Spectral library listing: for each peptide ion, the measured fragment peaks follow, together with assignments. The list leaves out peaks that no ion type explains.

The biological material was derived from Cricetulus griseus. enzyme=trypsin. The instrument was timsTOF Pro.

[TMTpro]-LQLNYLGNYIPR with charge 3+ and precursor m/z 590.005
[136.076 100] [Imm-Y]
[172.073 14] [int(GN)]
[175.119 13] [y1]
[255.145 2] [y2-NH3]
[272.173 2] [y2]
[285.155 2] [int(LGN)]
[305.212 3] [tag ion]
[335.131 3] [int(GNY)]
[385.253 2] [y3]
[390.304 4] [a1]
[418.297 22] [b1]
[518.355 4] [a2]
[546.356 30] [b2]
[548.321 3] [y4]
[631.447 2] [a3]
[659.439 13] [b3]
[662.359 6] [y5]
[719.380 37] [y6]
[745.485 2] [a4]
[773.478 20] [b4]
[832.465 14] [y7]
[936.552 1] [b5]
[995.536 5] [y8]
Posterior probability: 0.99

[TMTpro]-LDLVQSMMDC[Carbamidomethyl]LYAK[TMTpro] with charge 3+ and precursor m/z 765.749
[136.077 43] [Imm-Y]
[305.216 21] [tag ion]
[451.320 51] [y1]
[522.355 68] [y2]
[533.326 42] [b2]
[646.408 67] [b3]
[685.416 86] [y3]
[745.477 100] [b4]
[873.537 37] [b5]
[942.561 46] [b6-H2O]
[960.565 36] [b6]
[1074.581 12] [b7-NH3]
Posterior probability: 0.90